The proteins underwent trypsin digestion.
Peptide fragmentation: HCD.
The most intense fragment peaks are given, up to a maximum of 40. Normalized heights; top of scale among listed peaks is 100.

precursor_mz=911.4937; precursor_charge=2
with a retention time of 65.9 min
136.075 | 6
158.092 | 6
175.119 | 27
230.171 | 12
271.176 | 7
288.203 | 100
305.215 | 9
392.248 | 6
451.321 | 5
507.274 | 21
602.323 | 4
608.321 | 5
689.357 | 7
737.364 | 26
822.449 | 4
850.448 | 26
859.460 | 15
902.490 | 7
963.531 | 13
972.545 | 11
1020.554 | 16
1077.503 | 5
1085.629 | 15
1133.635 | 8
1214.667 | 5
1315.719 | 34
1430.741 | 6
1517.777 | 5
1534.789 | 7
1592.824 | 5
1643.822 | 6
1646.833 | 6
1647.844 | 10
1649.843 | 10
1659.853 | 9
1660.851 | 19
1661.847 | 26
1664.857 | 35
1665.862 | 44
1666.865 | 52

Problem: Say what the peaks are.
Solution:
- y1, 175.119
- y2, 288.203
- y5, 602.323
- y6, 689.357
- y8, 859.460
- y9, 972.545
- y10, 1085.629
- y11, 1214.667
- y12, 1315.719
- y13, 1430.741
- b1, 392.248
- b2, 507.274
- b3, 608.321
- b4, 737.364
- b5, 850.448
- b6, 963.531
- b7, 1020.554
- b8, 1133.635
- b12, 1534.789
- y1-17, 158.092
- y2-17, 271.176
- b12-17, 1517.777
- a5, 822.449
- precursor-18^2, 902.490
- cleaved tag, 305.215

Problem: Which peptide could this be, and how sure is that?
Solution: [+304.2071]-SDTELLGLSAQDLR
Estimated confidence: secure, 99%

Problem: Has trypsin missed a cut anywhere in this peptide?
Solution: No missed sites.

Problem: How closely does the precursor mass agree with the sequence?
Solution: The calculated m/z is 911.4975, so the error is -4.2 ppm.

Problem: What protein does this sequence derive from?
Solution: Lysine-specific demethylase 5C (KDM5C, P41229), residues 1128 to 1141.